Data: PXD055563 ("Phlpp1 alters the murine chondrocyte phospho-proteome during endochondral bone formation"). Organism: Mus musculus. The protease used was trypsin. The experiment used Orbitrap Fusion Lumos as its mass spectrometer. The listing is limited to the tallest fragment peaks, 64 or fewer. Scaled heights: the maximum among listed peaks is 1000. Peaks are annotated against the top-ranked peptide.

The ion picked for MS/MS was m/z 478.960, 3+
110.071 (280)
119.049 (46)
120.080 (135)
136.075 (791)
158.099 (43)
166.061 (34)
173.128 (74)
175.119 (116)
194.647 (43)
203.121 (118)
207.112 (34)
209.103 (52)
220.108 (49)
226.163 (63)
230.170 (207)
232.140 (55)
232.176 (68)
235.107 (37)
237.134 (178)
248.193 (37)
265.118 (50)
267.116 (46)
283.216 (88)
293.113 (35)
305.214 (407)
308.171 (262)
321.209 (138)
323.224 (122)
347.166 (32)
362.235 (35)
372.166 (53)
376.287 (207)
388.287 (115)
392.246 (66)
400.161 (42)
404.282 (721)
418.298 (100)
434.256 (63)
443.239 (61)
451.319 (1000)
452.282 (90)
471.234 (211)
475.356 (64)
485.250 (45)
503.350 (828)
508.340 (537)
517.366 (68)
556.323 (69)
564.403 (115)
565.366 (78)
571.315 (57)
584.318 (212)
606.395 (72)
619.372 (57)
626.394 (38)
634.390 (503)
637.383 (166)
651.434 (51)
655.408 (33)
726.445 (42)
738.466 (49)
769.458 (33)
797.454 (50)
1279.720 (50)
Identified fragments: y1 +K[TMTpro] 451.319 | y1^2 226.163 | y2 +L 564.403 | y3 +S 651.434 | y4 +S 738.466 | b2 +VH 237.134 | b3 +A 308.171 | b4 +Y 471.234 | b5 +I 584.318 | a4 443.239 | a5 556.323 | int(HAY) 372.166 | int(HAYI) 485.250 | imm H 110.071 | imm Y 136.075 | tag ion 305.214
Assignment: VHAYIISSLK[TMTpro]
Probability correct: 99%
Molecular formula: C61[13C]7H112N14[15N]2O17 | Theoretical neutral mass: 1433.8567 Da | Intensity explained: 40% | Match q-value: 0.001 | Neutral mass: 1433.858 Da